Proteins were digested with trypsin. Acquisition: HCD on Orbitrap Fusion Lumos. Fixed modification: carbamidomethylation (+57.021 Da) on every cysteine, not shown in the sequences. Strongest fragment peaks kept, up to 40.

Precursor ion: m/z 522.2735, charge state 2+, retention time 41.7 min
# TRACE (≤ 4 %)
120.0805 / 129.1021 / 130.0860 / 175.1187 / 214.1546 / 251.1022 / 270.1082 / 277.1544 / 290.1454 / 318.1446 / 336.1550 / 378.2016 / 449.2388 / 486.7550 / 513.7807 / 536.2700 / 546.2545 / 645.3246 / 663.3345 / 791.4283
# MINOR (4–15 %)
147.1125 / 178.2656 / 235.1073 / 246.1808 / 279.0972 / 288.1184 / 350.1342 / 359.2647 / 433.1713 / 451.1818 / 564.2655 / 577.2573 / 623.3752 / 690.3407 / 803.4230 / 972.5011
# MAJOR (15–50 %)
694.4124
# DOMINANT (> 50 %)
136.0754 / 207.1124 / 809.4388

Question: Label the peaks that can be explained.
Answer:
- 147.1125: y1+ +K
- 246.1808: y2+ +V
- 359.2647: y3+ +L
- 623.3752: y5+ +TY
- 694.4124: y6+ +A
- 809.4388: y7+ +D
- 972.5011: y8+ +Y
- 486.7550: y8++
- 235.1073: b2+ +AY
- 350.1342: b3+ +D
- 129.1021: y1-H2O+
- 130.0860: y1-NH3+
- 791.4283: y7-H2O+
- 207.1124: a2+
- 251.1022: int(YD-CO)
- 270.1082: int(DAT-H2O)
- 277.1544: int(YL)
- 279.0972: int(YD)
- 288.1184: int(DAT)
- 318.1446: int(ATY-H2O)
- 336.1550: int(ATY)
- 378.2016: int(TYL)
- 449.2388: int(ATYL)
- 451.1818: int(YDAT)
- 136.0754: immonium Y

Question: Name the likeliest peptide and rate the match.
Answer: AYDATYLVK
Assignment confidence: 99%

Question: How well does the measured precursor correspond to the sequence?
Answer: Theoretical m/z = 522.2740, thus error = -1.0 ppm.